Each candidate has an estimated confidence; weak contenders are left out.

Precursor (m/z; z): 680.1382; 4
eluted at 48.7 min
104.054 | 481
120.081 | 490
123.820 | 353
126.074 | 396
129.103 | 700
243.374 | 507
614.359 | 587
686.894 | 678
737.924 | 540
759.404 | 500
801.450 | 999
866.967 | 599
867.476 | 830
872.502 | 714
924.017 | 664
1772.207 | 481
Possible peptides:
#1 KYQPEIILMGATAIGRDVFPAVATR [90%]
Monoisotopic mass: 2716.4734 Da
Error: +18.5 ppm
Matched intensity: 62%
Bond coverage: 6 of 24
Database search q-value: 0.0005
From protein: Electron transfer flavoprotein subunit alpha (DEACI_2542, A0A8S0WGG4)
Taxon: Acididesulfobacillus acetoxydans
Precursor neutral mass: 2716.524 Da
Fragment assignments: y16²⁺ 801.450, y17²⁺ 13C 867.476, b7 872.502, y13²⁺ 686.894, y17²⁺ 866.967, y6 614.359, b6 759.404, immonium F 120.081, immonium M 104.054

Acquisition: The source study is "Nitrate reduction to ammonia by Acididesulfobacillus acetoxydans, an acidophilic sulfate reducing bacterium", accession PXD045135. The sample material stems from Acididesulfobacillus acetoxydans. Conditions of this sample: strain: DSM 29876; material: cells; medium: anoxic basal medium with glycerol and yeast extract; time: mid-exponential phase; treatment: sulfate as electron acceptor (20 mM sulfate). Enzyme used for proteolysis: trypsin. Spectra were acquired by HCD fragmentation; the instrument was Orbitrap Exploris 480.